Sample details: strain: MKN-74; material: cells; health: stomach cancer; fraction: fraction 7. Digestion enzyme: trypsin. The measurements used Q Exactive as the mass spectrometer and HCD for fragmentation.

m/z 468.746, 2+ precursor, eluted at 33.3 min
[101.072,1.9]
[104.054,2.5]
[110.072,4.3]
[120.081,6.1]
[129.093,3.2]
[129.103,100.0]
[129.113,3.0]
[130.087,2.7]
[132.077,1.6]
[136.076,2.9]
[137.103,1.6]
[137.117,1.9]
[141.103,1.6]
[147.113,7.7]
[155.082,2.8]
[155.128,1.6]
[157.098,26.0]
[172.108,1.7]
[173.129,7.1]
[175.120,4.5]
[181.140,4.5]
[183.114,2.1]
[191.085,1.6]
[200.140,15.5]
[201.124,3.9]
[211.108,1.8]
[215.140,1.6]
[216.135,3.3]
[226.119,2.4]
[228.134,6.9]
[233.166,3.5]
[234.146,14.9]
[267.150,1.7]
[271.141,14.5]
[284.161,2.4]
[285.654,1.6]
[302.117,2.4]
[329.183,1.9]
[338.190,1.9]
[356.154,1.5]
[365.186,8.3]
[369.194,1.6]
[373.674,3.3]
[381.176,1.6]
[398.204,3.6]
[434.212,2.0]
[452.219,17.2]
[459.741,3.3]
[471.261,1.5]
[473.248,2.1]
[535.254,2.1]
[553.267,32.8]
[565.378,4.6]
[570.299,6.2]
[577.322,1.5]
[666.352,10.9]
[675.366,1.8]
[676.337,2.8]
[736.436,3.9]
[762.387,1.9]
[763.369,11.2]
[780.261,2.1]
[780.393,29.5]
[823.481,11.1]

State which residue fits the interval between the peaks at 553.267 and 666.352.
The difference is 113.085, which corresponds to leucine or isoleucine (L/I), residue mass 113.084.

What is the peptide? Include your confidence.
1) GVNLTSMSK (prob. 99%)

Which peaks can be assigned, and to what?
imm(M) 104.054; a2 129.103; y1-NH3 130.087; y1 147.113; b2 157.098; internal-NL-CO 200.140; internal-LT 215.140; y2-H2O 216.135; internal-NL 228.134; y2 234.146; b3 271.141; internal-NLT 329.183; y3 365.186; y4-H2O 434.212; y4 452.219; parent-H2O(2+) 459.741; y5-H2O 535.254; y5 553.267; y6 666.352; y7-H2O 762.387; y7-NH3 763.369; y7 780.393

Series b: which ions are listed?
b2 and b3.